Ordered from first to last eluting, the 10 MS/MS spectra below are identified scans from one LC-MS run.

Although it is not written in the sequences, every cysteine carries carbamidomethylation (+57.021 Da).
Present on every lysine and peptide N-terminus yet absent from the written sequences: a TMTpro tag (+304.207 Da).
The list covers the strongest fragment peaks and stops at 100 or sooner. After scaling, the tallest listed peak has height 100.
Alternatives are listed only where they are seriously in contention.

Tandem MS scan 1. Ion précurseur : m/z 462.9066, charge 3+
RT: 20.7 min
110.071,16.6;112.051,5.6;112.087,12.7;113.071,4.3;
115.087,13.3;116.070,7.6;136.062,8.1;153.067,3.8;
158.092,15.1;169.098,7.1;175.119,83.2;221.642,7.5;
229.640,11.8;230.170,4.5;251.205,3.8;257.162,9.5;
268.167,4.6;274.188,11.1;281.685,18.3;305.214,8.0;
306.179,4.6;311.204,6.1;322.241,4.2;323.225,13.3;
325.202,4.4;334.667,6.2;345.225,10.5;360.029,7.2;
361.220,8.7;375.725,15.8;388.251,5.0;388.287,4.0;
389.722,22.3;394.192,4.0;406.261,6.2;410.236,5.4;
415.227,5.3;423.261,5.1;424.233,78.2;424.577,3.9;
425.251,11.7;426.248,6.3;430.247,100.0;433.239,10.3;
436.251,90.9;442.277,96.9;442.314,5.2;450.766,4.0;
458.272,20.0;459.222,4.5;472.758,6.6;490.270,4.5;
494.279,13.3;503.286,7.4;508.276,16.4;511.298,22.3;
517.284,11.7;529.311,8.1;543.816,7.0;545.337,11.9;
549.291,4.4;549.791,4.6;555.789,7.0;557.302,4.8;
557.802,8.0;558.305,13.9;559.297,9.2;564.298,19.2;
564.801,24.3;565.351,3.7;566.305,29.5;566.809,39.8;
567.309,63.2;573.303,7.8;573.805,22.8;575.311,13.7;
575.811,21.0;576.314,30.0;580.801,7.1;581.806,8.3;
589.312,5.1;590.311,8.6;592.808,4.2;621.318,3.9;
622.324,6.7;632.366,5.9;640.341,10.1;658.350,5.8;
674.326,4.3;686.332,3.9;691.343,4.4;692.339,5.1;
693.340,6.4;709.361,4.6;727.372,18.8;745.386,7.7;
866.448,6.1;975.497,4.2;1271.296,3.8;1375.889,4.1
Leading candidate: TRSES[Phospho]PAVR
Certainty: 0.99
Not ruled out: none close
Mods: phosphorylation on S5
Formula: C48[13C]7H97N16[15N]2O21P
Fragment matches: 175.119 = y1, 274.188 = y2, 345.225 = y3, 442.277 = y4, 221.642 = y4++, 406.261 = b1, 281.685 = b2++, 325.202 = b3++, 389.722 = b4++, 158.092 = y1-NH3, 257.162 = y2-NH3, 425.251 = y4-NH3, 511.298 = y5-H3PO4, 640.341 = y6-H3PO4, 727.372 = y7-H3PO4, 545.337 = b2-NH3, 632.366 = b3-NH3, 424.233 = b5-H3PO4++, 472.758 = b6-H3PO4++, 508.276 = b7-H3PO4++, 430.247 = prec-H3PO4+++, 169.098 = int. PA, 268.167 = int. PAV, 112.087 = imm. R-NH3, 305.214 = tag ion

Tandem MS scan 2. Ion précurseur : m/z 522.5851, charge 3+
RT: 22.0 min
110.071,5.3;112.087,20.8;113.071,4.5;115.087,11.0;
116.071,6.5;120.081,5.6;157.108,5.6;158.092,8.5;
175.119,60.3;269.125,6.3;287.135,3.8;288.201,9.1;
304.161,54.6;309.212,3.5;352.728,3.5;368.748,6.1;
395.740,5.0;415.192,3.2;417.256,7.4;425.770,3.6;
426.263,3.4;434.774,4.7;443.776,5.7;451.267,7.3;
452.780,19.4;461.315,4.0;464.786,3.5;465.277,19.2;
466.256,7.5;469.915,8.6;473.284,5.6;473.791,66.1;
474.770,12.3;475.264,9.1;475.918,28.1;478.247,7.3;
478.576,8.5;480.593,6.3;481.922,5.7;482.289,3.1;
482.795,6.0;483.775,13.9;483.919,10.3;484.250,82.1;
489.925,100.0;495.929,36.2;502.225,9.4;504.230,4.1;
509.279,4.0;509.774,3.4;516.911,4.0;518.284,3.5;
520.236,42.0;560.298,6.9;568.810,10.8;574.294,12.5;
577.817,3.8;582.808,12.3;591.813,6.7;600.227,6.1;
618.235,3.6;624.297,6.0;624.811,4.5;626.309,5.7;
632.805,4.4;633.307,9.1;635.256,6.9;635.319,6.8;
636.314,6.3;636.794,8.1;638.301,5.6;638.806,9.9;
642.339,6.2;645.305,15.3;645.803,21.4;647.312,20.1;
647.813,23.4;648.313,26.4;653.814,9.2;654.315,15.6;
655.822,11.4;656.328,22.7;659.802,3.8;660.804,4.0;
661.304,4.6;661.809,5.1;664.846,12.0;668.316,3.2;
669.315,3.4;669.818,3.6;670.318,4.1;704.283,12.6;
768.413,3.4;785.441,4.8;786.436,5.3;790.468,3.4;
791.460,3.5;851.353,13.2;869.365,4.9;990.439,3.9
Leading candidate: RRFS[Phospho]DSEER
Certainty: 0.99
Not ruled out: none close
Mods: phosphorylation on S4
Formula: C55[13C]7H102N19[15N]2O24P
Fragment matches: 175.119 = y1, 304.161 = y2, 520.236 = y4, 461.315 = b1, 309.212 = b2++, 157.108 = y1-H2O, 158.092 = y1-NH3, 287.135 = y2-NH3, 415.192 = y3-H2O, 502.225 = y4-H2O, 618.235 = y5-NH3, 704.283 = y6-H3PO4, 851.353 = y7-H3PO4, 504.230 = y8-H3PO4++, 417.256 = b4-H3PO4++, 474.770 = b5-H3PO4++, 518.284 = b6-H3PO4++, 582.808 = b7-H3PO4++, 489.925 = prec-H3PO4+++, 516.911 = prec-NH3+++, 112.087 = imm. R-NH3, 120.081 = imm. F

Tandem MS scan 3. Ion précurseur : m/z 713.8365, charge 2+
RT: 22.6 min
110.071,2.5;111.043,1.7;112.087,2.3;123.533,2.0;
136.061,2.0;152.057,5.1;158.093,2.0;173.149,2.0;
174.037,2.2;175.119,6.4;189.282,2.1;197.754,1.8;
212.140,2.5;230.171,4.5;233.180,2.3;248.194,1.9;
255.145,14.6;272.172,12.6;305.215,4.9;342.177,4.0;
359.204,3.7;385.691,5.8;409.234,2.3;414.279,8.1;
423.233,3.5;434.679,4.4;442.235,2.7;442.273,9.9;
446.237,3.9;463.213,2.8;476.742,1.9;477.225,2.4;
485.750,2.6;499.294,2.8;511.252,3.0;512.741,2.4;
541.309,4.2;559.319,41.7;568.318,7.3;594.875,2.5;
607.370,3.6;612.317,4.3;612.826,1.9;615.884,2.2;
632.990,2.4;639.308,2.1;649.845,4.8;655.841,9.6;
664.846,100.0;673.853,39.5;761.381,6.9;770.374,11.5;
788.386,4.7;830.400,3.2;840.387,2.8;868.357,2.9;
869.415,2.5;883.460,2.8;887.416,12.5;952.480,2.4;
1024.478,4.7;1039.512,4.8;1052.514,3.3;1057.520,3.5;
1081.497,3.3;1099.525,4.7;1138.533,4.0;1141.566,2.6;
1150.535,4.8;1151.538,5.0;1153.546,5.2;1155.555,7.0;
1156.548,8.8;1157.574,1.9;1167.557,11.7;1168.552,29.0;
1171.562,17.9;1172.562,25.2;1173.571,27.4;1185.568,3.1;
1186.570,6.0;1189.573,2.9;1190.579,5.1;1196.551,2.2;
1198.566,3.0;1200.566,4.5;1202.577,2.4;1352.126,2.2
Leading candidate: HGS[Phospho]SDISSPR
Certainty: 0.98
Not ruled out: none close
Mods: phosphorylation on S3
Formula: C49[13C]7H93N16[15N]2O23P
Fragment matches: 175.119 = y1, 272.172 = y2, 359.204 = y3, 446.237 = y4, 559.319 = y5, 761.381 = y7, 442.273 = b1, 499.294 = b2, 868.357 = b5, 434.679 = b5++, 158.093 = y1-NH3, 255.145 = y2-NH3, 342.177 = y3-NH3, 541.309 = y5-H2O, 830.400 = y8-H3PO4, 887.416 = y9-H3PO4, 568.318 = b3-H3PO4, 770.374 = b5-H3PO4, 385.691 = b5-H3PO4++, 883.460 = b6-H3PO4, 442.235 = b6-H3PO4++, 485.750 = b7-H3PO4++, 1057.520 = b8-H3PO4, 414.279 = a1, 664.846 = prec-H3PO4++, 110.071 = imm. H, 112.087 = imm. R-NH3, 305.215 = tag ion

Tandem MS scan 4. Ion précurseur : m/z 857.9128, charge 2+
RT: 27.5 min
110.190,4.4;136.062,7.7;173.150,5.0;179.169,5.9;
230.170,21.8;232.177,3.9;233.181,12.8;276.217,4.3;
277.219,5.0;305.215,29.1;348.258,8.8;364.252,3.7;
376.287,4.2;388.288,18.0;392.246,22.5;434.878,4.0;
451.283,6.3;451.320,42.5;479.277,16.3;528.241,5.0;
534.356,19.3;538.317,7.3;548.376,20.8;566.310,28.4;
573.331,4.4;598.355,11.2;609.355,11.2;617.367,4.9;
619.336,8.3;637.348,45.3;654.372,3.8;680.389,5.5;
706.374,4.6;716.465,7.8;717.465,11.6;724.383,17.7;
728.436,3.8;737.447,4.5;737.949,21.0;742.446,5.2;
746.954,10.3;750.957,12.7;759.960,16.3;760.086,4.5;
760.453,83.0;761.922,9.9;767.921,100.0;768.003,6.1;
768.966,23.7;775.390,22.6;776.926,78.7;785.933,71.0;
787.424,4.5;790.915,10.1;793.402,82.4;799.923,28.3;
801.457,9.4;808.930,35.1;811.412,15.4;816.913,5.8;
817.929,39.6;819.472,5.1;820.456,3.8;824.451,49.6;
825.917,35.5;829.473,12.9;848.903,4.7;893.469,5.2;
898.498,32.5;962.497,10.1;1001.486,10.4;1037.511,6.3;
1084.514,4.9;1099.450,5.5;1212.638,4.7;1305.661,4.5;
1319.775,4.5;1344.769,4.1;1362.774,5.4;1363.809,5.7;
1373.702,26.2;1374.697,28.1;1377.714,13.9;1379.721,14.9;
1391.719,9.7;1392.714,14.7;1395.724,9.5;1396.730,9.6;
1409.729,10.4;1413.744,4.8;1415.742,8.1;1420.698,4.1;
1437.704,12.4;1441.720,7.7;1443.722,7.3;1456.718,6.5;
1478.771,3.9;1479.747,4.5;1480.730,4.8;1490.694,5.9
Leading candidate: SSSASS[Phospho]PEM[Oxidation]K
Certainty: 0.99
Not ruled out: none close
Mods: phosphorylation on S6 and oxidation on M9
Formula: C55[13C]14H118N13[15N]4O28PS
Fragment matches: 451.320 = y1, 598.355 = y2, 824.451 = y4, 392.246 = b1, 479.277 = b2, 566.310 = b3, 637.348 = b4, 724.383 = b5, 534.356 = y2-CH4SO, 760.453 = y4-CH4SO, 893.469 = y5-H3PO4, 619.336 = b4-H2O, 706.374 = b5-H2O, 793.402 = b6-H3PO4, 364.252 = a1, 451.283 = a2, 538.317 = a3, 609.355 = a4, 808.930 = prec-H3PO4++, 825.917 = prec-CH4SO++, 848.903 = prec-H2O++, 305.215 = tag ion

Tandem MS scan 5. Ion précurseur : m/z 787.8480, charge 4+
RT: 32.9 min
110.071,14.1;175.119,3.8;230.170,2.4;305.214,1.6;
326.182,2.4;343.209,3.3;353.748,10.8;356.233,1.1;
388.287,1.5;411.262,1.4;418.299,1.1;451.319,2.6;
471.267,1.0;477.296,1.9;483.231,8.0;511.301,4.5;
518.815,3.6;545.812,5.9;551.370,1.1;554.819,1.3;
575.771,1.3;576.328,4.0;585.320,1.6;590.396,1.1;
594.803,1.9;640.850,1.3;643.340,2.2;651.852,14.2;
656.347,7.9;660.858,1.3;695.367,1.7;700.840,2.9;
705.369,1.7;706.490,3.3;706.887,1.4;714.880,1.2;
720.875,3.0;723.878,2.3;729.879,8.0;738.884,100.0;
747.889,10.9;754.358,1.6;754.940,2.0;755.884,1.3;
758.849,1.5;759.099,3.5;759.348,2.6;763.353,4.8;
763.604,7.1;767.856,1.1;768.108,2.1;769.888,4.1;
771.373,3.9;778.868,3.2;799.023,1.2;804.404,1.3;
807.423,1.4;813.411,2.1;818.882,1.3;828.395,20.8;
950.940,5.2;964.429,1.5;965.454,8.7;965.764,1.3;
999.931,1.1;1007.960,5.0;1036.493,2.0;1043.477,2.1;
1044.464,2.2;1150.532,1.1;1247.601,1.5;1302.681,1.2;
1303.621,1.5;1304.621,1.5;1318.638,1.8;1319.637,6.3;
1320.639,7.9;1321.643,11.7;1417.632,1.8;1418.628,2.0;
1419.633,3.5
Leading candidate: LHRIET[Phospho]DEEESCDNAHGDANQPAR
Certainty: 0.99
Not ruled out: none close
Mods: phosphorylation on T6
Formula: C117[13C]7H196N39[15N]2O51PS
Fragment matches: 175.119 = y1, 343.209 = y3, 471.267 = y4, 656.347 = y6, 771.373 = y7, 828.395 = y8, 965.454 = y9, 483.231 = y9++, 1036.493 = y10, 1150.532 = y11, 575.771 = y11++, 418.299 = b1, 356.233 = b3++, 477.296 = b5++, 754.358 = b9++, 818.882 = b10++, 999.931 = b13++, 326.182 = y3-NH3, 518.815 = b6-H3PO4++, 576.328 = b7-H3PO4++, 640.850 = b8-H3PO4++, 705.369 = b9-H3PO4++, 769.888 = b10-H3PO4++, 813.411 = b11-H3PO4++, 950.940 = b13-H3PO4++, 1007.960 = b14-H3PO4++, 1043.477 = b15-H3PO4++, 763.353 = prec-H3PO4++++, 110.071 = imm. H, 305.214 = tag ion, 763.604 = prec-H3PO4++++ isotope

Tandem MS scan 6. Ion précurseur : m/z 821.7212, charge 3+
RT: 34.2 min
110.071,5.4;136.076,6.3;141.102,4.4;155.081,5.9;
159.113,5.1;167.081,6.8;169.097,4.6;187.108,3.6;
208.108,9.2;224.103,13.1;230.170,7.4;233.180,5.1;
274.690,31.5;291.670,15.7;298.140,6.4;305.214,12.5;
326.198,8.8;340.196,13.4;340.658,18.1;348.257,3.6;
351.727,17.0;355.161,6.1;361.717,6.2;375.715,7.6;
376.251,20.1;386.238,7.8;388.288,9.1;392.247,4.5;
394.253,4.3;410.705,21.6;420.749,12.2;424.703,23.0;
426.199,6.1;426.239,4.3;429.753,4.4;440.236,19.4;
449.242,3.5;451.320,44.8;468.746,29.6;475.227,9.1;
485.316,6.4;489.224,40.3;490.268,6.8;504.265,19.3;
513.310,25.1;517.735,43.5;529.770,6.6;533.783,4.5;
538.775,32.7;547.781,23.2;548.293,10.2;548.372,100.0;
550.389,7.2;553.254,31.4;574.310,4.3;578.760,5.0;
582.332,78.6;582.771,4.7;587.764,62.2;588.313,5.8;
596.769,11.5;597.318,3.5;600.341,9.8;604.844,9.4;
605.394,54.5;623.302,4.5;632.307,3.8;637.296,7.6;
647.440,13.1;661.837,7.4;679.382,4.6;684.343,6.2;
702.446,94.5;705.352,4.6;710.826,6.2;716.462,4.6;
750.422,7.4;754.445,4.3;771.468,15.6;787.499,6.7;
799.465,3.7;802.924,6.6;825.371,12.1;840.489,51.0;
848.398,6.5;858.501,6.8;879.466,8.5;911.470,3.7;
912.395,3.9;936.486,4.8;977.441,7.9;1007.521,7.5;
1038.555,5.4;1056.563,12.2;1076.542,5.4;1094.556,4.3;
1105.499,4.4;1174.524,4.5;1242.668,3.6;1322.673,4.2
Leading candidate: AHS[Phospho]PAEGASVESSS[Phospho]PGPK
Certainty: 0.98
Not ruled out: none close
Mods: phosphorylation on S3 and phosphorylation on S14
Formula: C86[13C]14H163N23[15N]4O40P2
Fragment matches: 451.320 = y1, 548.372 = y2, 274.690 = y2++, 605.394 = y3, 702.446 = y4, 351.727 = y4++, 376.251 = b1, 513.310 = b2, 340.658 = b3++, 848.398 = b5, 424.703 = b5++, 977.441 = b6, 489.224 = b6++, 517.735 = b7++, 1105.499 = b8, 553.254 = b8++, 596.769 = b9++, 710.826 = b11++, 771.468 = y5-H3PO4, 386.238 = y5-H3PO4++, 858.501 = y6-H3PO4, 429.753 = y6-H3PO4++, 582.332 = b3-H3PO4, 291.670 = b3-H3PO4++, 679.382 = b4-H3PO4, 340.196 = b4-H3PO4++, 750.422 = b5-H3PO4, 375.715 = b5-H3PO4++, 879.466 = b6-H3PO4, 440.236 = b6-H3PO4++, 936.486 = b7-H3PO4, 468.746 = b7-H3PO4++, 1007.521 = b8-H3PO4, 504.265 = b8-H3PO4++, 1094.556 = b9-H3PO4, 1174.524 = b9-H2O, 547.781 = b9-H3PO4++, 587.764 = b9-H2O++, 597.318 = b10-H3PO4++, 637.296 = b10-H2O++, 1322.673 = b11-H3PO4, 661.837 = b11-H3PO4++, 705.352 = b12-H3PO4++, 348.257 = a1, 485.316 = a2, 141.102 = int. PA-CO, 155.081 = int. PG, 159.113 = int. SV-CO, 169.097 = int. PA, 187.108 = int. SV, 298.140 = int. PAE, 355.161 = int. PAEG, 426.199 = int. PAEGA, 110.071 = imm. H, 305.214 = tag ion

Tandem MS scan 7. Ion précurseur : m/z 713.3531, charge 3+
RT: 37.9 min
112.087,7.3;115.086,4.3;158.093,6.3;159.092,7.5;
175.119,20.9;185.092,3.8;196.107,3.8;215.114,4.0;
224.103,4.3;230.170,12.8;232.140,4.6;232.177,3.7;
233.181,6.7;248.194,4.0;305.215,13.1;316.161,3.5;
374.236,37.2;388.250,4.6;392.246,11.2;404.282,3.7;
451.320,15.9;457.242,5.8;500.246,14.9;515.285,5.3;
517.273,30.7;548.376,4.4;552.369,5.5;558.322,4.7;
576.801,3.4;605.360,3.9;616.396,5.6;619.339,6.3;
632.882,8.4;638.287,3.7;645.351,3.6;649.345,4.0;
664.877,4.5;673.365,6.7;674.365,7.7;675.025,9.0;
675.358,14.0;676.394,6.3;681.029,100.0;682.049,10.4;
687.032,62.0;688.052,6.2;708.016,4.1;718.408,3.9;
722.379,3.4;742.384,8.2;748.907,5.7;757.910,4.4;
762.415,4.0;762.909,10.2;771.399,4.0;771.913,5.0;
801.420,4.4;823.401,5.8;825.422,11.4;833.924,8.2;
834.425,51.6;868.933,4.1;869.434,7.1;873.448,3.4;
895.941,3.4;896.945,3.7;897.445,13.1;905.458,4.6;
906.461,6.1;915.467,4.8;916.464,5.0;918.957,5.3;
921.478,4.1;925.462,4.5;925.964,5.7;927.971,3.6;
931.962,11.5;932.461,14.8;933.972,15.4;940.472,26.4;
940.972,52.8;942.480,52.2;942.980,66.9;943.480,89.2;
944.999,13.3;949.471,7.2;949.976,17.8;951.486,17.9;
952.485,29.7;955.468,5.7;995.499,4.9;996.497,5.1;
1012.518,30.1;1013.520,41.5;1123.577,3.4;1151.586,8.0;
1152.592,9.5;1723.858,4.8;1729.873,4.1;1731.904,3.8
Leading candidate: S[Phospho]PSWQRPNQGVPSTGR
Certainty: 0.95
Not ruled out: none close
Mods: phosphorylation on S1
Formula: C82[13C]7H142N27[15N]2O30P
Fragment matches: 175.119 = y1, 232.140 = y2, 517.273 = y5, 673.365 = y7, 801.420 = y8, 915.467 = y9, 1012.518 = y10, 833.924 = y15++, 158.093 = y1-NH3, 215.114 = y2-NH3, 316.161 = y3-NH3, 500.246 = y5-NH3, 897.445 = y9-H2O, 995.499 = y10-NH3, 1151.586 = y11-NH3, 558.322 = b3-H3PO4, 638.287 = b3-H2O, 112.087 = imm. R-NH3, 159.092 = imm. W, 305.215 = tag ion, 916.464 = y9 isotope, 996.497 = y10-NH3 isotope, 1152.592 = y11-NH3 isotope

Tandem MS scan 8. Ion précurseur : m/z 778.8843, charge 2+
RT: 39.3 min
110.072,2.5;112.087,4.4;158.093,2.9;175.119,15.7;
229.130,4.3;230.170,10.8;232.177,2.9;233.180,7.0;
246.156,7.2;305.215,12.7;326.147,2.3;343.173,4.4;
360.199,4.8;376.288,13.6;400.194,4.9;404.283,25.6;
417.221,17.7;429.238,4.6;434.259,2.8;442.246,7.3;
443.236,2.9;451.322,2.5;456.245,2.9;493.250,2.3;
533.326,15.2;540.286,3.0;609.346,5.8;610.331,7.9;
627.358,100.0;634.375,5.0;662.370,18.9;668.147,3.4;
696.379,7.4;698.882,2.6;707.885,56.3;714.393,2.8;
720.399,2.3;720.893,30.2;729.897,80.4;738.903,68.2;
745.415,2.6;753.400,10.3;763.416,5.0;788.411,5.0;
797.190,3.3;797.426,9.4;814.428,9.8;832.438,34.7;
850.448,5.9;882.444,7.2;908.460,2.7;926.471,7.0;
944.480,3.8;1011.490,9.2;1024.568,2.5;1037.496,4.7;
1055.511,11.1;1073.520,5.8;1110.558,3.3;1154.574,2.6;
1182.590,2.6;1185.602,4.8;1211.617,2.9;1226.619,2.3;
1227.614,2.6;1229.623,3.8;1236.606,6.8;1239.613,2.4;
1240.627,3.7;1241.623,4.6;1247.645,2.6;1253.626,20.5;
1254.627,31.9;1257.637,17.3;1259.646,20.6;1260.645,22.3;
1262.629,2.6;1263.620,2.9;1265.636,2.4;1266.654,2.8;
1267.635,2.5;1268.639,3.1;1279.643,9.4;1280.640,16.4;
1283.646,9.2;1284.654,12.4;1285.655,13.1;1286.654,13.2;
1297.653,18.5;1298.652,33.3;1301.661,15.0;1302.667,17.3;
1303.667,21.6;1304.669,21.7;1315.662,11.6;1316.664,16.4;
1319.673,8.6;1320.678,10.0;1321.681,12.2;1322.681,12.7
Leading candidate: VEETS[Phospho]PLGNAR
Certainty: 0.99
Not ruled out: none close
Mods: phosphorylation on S5
Formula: C56[13C]7H107N16[15N]2O25P
Fragment matches: 175.119 = y1, 246.156 = y2, 360.199 = y3, 417.221 = y4, 627.358 = y6, 404.283 = b1, 533.326 = b2, 662.370 = b3, 763.416 = b4, 158.093 = y1-NH3, 229.130 = y2-NH3, 343.173 = y3-NH3, 400.194 = y4-NH3, 610.331 = y6-NH3, 696.379 = y7-H3PO4, 797.426 = y8-H3PO4, 926.471 = y9-H3PO4, 1055.511 = y10-H3PO4, 832.438 = b5-H3PO4, 376.288 = a1, 634.375 = a3, 729.897 = prec-H3PO4++, 112.087 = imm. R-NH3, 305.215 = tag ion

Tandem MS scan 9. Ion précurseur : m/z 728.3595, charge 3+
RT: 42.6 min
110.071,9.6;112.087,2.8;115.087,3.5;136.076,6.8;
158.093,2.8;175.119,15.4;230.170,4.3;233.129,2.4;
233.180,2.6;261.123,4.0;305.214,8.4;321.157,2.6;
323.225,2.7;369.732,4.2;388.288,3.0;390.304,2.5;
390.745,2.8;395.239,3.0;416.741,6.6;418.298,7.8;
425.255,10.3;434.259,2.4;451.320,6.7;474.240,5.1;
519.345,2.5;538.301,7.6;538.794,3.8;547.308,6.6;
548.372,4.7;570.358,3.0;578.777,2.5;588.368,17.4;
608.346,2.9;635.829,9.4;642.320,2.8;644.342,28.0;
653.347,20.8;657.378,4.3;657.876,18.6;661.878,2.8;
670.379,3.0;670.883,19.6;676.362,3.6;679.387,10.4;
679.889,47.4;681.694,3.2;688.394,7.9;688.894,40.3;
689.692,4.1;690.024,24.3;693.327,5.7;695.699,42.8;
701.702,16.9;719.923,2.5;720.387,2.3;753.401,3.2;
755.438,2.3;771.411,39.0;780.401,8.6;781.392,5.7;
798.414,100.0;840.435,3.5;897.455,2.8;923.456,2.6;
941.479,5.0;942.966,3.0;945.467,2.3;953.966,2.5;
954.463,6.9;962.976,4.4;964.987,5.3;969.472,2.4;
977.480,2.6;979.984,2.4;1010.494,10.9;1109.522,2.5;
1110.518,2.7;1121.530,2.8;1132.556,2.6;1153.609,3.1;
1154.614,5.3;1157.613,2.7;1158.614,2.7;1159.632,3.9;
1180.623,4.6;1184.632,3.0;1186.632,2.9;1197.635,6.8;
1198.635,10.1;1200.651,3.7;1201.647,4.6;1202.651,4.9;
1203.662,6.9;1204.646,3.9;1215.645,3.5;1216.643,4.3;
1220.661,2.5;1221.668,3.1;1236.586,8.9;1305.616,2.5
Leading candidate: RYRS[Phospho]PEPDPYLSYR
Certainty: 0.99
Not ruled out: none close
Mods: phosphorylation on S4
Formula: C89[13C]7H145N24[15N]2O30P
Fragment matches: 175.119 = y1, 538.301 = y4, 798.414 = y6, 1010.494 = y8, 1236.586 = y10, 390.745 = b3++, 474.240 = b4++, 635.829 = b7++, 693.327 = b8++, 923.456 = b12++, 158.093 = y1-NH3, 321.157 = y2-NH3, 780.401 = y6-H2O, 781.392 = y6-NH3, 1121.530 = y9-H2O, 1305.616 = y11-H3PO4, 425.255 = b4-H3PO4++, 578.777 = b6-NH3++, 644.342 = b8-H3PO4++, 695.699 = prec-H3PO4+++, 112.087 = imm. R-NH3, 136.076 = imm. Y, 305.214 = tag ion

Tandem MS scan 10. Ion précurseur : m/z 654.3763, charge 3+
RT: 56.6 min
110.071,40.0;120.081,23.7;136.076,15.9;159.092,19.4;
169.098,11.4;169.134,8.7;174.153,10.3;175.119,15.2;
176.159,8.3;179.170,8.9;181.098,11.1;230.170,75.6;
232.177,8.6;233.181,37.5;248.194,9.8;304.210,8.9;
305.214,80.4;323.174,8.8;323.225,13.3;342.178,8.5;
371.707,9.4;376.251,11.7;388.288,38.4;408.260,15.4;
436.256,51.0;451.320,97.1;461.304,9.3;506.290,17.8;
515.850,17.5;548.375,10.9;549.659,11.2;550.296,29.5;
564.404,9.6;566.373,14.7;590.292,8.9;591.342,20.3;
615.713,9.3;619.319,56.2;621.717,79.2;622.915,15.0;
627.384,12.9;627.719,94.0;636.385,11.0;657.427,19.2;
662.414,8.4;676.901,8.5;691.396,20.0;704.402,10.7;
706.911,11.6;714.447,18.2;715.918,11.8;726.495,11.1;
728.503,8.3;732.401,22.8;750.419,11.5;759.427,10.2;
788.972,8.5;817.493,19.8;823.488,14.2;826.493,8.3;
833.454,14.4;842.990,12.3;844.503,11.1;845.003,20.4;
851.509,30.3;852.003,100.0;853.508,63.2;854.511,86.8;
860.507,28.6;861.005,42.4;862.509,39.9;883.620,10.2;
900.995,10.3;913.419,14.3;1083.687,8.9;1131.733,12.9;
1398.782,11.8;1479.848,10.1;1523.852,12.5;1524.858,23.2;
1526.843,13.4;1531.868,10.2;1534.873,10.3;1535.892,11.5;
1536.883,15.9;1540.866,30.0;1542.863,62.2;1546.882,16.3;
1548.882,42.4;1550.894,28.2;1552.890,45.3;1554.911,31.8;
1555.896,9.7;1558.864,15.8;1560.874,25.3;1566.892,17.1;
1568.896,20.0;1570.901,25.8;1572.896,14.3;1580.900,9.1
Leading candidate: MNS[Phospho]LTFKK
Certainty: 0.99
Not ruled out: none close
Mods: phosphorylation on S3
Formula: C67[13C]21H149N14[15N]6O24PS
Fragment matches: 451.320 = y1, 883.620 = y2, 515.850 = y3++, 1131.733 = y4, 566.373 = y4++, 622.915 = y5++, 436.256 = b1, 550.296 = b2, 657.427 = y6-H3PO4++, 714.447 = y7-H3PO4++, 619.319 = b3-H3PO4, 732.401 = b4-H3PO4, 833.454 = b5-H3PO4, 913.419 = b5-H2O, 706.911 = b7-H3PO4++, 408.260 = a1, 621.717 = prec-H3PO4+++, 120.081 = imm. F, 305.214 = tag ion

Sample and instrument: Biological source: Homo sapiens. The study asks how 3D spheroid culture, which mimics malignant peritoneal effusion, changes the proteome and phosphoproteome of high grade endometrial carcinoma cells, and whether the kinase MAPK14 (p38a) is needed for these changes. Wild type and MAPK14 knockout HEC-50B cells were grown as 2D monolayers or 3D spheroids for 12 days in biological triplicate, then TMTpro 16plex labelled and pooled. These runs are the phosphopeptide-enriched fractions of the pooled plex. CSK lysis, reduction/alkylation, LysC/trypsin digestion, TMTpro 16plex labelling, pooling, high pH reversed-phase fractionation, Fe-NTA phosphopeptide enrichment; nanoLC on Aurora C18, 100 min gradient, Orbitrap Exploris 480 turboTMTpro, HCD. The sample: strain: HEC-50B; material: cells; time: 12 days culture; extract: phosphopeptides (Fe-NTA enrichment); mixed conditions: wild type and MAPK14 knockout, 2D monolayer and 3D spheroid; fraction: 4. Cleavage enzyme: trypsin. Spectra were recorded on Orbitrap Exploris 480 using HCD fragmentation.